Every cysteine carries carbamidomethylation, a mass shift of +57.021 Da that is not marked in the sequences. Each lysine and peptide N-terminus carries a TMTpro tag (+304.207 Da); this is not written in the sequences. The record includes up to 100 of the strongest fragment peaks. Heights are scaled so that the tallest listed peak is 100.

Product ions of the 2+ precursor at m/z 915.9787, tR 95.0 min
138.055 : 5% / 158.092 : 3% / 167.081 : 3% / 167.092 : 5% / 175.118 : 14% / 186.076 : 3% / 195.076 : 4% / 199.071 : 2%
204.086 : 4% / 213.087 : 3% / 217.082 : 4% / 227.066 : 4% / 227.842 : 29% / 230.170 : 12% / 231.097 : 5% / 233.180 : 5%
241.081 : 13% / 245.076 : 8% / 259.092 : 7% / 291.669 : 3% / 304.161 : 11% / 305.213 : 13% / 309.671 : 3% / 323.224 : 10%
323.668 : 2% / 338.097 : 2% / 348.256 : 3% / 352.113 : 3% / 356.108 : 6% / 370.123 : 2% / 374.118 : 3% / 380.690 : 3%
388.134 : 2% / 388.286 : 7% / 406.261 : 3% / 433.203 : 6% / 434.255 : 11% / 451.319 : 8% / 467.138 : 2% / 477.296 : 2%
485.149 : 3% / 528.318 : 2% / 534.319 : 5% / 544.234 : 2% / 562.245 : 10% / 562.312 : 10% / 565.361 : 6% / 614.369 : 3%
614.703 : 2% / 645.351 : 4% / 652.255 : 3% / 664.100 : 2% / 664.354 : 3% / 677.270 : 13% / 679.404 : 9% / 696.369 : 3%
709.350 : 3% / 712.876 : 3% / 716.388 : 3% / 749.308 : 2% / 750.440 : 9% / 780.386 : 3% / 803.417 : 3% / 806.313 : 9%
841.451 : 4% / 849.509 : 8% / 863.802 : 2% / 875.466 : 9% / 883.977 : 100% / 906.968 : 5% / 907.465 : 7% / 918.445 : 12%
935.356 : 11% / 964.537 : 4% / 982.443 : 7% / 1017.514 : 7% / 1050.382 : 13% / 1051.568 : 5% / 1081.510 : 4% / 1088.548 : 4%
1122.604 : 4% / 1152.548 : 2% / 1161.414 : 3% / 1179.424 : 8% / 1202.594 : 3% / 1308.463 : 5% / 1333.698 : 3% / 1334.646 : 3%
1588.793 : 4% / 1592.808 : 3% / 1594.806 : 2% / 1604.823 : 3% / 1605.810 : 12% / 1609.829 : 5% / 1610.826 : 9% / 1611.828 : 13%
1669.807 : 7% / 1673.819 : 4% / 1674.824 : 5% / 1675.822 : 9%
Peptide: EQM[Oxidation]ASDVANNK 0.99
Formula: C63[13C]14H129N17[15N]4O27S | Precursor error: -0.6 ppm | Bonds covered: 10 of 10 | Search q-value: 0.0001 | Organism: Homo sapiens
Labelled peaks: 451.32 -> y1; 565.36 -> y2; 679.40 -> y3; 750.44 -> y4; 849.51 -> y5; 964.54 -> y6; 1051.57 -> y7; 1122.60 -> y8; 434.26 -> b1; 562.31 -> b2; 709.35 -> b3; 780.39 -> b4; 982.44 -> b6; 1081.51 -> b7; 1152.55 -> b8; 1333.70 -> y10-CH4SO; 645.35 -> b3-CH4SO; 716.39 -> b4-CH4SO; 803.42 -> b5-CH4SO; 918.45 -> b6-CH4SO; 1017.51 -> b7-CH4SO; 1088.55 -> b8-CH4SO; 1202.59 -> b9-CH4SO; 406.26 -> a1; 534.32 -> a2; 883.98 -> p-CH4SO^2; 906.97 -> p-H2O^2; 907.47 -> p-NH3^2; 305.21 -> intact tag

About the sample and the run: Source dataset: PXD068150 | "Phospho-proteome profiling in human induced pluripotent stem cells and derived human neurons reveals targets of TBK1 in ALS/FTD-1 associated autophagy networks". The sample was prepared from Homo sapiens. Sample details: method: TMTpro 18-plex, Orbitrap HCD MS2. Cleaved with trypsin. For these spectra the fragmentation method was HCD.